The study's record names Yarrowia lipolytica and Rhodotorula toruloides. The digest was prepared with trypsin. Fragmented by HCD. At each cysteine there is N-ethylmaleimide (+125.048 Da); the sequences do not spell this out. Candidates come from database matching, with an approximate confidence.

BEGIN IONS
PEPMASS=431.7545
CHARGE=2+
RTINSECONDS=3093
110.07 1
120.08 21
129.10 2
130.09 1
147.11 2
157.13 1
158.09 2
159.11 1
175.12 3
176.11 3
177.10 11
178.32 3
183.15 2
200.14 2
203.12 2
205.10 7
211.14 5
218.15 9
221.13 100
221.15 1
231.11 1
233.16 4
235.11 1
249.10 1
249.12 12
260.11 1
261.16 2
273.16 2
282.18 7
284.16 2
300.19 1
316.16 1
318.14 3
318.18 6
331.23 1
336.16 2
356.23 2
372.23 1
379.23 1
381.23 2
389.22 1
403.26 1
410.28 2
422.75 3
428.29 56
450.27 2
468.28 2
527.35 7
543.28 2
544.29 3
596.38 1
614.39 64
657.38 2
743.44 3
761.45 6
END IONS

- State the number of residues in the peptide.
  The peptide has 8 residues.

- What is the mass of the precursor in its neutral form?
  861.494 Da, obtained as 2 × (m/z − 1.00728).

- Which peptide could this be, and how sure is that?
  TFSVPLAK
ID confidence: very strong, 99%
Not ruled out: n/a

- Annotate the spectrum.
  y1 = 147.11, y2 = 218.15, y3 = 331.23, y4 = 428.29, y5 = 527.35, y6 = 614.39, y7 = 761.45, y7 2+ = 381.23, b2 = 249.12, b3 = 336.16, y1-H2O = 129.10, y1-NH3 = 130.09, y2-H2O = 200.14, y4-H2O = 410.28, y6-H2O = 596.38, y7-H2O = 743.44, y7-H2O 2+ = 372.23, b2-H2O = 231.11, b3-H2O = 318.14, a2 = 221.13, parent-H2O 2+ = 422.75, int PL-CO = 183.15, int PL = 211.14, int FS = 235.11, int PLA = 282.18, int SVP = 284.16, imm F = 120.08

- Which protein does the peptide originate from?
  FGENESH: predicted gene_10.64 protein (FGENESH: predicted gene_10.64, A0A0K3CQA6, Rhodotorula toruloides), residues 575 to 582 (shared; other genes: 3).

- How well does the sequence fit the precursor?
  The expected m/z is 431.7553, making the error -1.8 ppm.